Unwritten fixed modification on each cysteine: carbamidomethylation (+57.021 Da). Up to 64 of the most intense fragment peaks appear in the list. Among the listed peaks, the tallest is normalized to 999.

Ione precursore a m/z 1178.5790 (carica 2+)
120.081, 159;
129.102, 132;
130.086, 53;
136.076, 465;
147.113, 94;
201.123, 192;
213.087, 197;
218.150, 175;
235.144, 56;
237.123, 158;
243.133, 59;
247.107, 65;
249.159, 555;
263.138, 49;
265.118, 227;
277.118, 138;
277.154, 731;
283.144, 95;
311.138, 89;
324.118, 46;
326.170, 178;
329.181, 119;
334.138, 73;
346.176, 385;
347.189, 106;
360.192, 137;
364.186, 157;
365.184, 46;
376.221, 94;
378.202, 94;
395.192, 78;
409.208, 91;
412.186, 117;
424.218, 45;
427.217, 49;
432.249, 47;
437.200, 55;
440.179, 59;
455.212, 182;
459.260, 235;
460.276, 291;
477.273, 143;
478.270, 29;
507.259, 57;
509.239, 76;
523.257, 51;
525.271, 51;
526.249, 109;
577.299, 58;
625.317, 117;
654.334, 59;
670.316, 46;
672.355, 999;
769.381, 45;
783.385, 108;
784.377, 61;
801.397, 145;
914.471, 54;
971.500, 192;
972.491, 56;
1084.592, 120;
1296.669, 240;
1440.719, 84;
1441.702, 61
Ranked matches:
  LYVTYFEGSPDLGLEPDLEAK 99%
Formula: C109H162N22O36 | Monoisotopic mass: 2355.1522 Da | Precursor error: -3.7 ppm | Backbone bonds with an ion: 14 of 20 | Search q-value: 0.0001 | Protein match: Alanine--tRNA ligase (ALA1, Q7SHP9) | Residues: 279-299 | Taxon: Neurospora crassa | Precursor neutral mass: 2355.143 Da | Order not shown by the fragments: L1-Y2, Y5-E7, G8-S9, P10-D11, P16-D17
Assigned peaks:
120.081, 159 immonium F;
129.102, 132 y1-H2O;
130.086, 53 y1-NH3;
136.076, 465 immonium Y;
147.113, 94 y1;
201.123, 192 y2-NH3;
213.087, 197 PD internal;
218.150, 175 y2;
235.144, 56 YV-CO internal;
237.123, 158 TY-CO internal;
243.133, 59 LE internal;
247.107, 65 TY-H2O internal;
249.159, 555 a2;
263.138, 49 YV internal;
265.118, 227 TY internal;
277.118, 138 FE internal;
277.154, 731 b2;
283.144, 95 YF-CO internal;
311.138, 89 YF internal;
324.118, 46 ?;
326.170, 178 PDL internal;
329.181, 119 y3-H2O;
334.138, 73 FEG internal;
346.176, 385 YVT-H2O internal;
347.189, 106 y3;
360.192, 137 ?;
364.186, 157 YVT internal;
365.184, 46 ?;
376.221, 94 b3;
378.202, 94 ?;
395.192, 78 ?;
409.208, 91 ?;
412.186, 117 TYF internal;
424.218, 45 ?;
427.217, 49 ?;
432.249, 47 ?;
437.200, 55 ?;
440.179, 59 YFE internal;
455.212, 182 LEPD internal;
459.260, 235 b4-H2O;
460.276, 291 y4;
477.273, 143 b4;
478.270, 29 ?;
507.259, 57 ?;
509.239, 76 ?;
523.257, 51 ?;
525.271, 51 ?;
526.249, 109 PDLEA internal;
577.299, 58 ?;
625.317, 117 PDLGLE internal;
654.334, 59 y6-H2O;
670.316, 46 ?;
672.355, 999 y6;
769.381, 45 b6-H2O;
783.385, 108 y7-H2O;
784.377, 61 y7-NH3;
801.397, 145 y7;
914.471, 54 y8;
971.500, 192 y9;
972.491, 56 ?;
1084.592, 120 y10;
1296.669, 240 y12;
1440.719, 84 y14;
1441.702, 61 ?

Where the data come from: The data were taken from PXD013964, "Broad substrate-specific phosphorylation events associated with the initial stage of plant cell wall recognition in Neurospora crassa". The origin of the sample is Neurospora crassa. Conditions of this sample: strain: FGSC 2489; genotype: wild type; medium: Vogel's salts, pre-grown on 2% sucrose; treatment: glucomannodextrins; dose: 2 mM; time: 2 minute. The proteins underwent trypsin digestion. Source instrument: Q Exactive.